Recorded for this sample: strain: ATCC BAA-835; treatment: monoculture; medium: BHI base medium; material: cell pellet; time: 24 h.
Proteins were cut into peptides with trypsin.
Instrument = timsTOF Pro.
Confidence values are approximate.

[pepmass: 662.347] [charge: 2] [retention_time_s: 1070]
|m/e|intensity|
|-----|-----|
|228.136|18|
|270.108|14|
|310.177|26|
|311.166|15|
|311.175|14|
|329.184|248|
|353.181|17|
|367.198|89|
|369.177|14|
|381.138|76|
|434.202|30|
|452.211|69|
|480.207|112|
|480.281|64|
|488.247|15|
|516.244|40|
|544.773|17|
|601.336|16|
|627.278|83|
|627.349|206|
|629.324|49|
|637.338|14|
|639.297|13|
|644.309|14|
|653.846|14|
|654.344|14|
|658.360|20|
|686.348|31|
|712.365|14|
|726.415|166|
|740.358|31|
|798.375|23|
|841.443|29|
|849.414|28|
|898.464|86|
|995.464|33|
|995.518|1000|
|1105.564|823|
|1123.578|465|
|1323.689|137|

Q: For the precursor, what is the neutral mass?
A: Multiplying (m/z − 1.00728) by 2 gives a neutral mass of 1322.679 Da.

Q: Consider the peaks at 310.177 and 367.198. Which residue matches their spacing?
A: Between the peaks lies a gap of 57.021, matching glycine (G), for which the residue mass is 57.021.

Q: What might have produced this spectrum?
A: TVQPGDVFIGYK, probability 99%

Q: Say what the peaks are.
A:
VQ internal: 228.136
PGD internal: 270.108
y2: 310.177
b3-18: 311.175
b3: 329.184
y3: 367.198
PGDV internal: 369.177
y4: 480.281
PGDVF internal: 516.244
y5: 627.349
precursor-17(2+): 653.846
precursor-17(2+) iso1: 654.344
y6: 726.415
y7: 841.443
y8: 898.464
y9: 995.518
y10-18: 1105.564
y10: 1123.578
precursor: 1323.689

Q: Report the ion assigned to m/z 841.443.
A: You are looking at y7 at m/z 841.443, which corresponds to the last 7 residues (DVFIGYK), charge 1+.

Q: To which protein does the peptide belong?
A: Phosphoribosylformylglycinamidine cyclo-ligase (Amuc_0457, B2UNI3), residues 174 to 185.

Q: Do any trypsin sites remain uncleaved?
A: No.

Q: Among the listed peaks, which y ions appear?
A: y2, y3, y4, y5, y6, y7, y8, y9 and y10.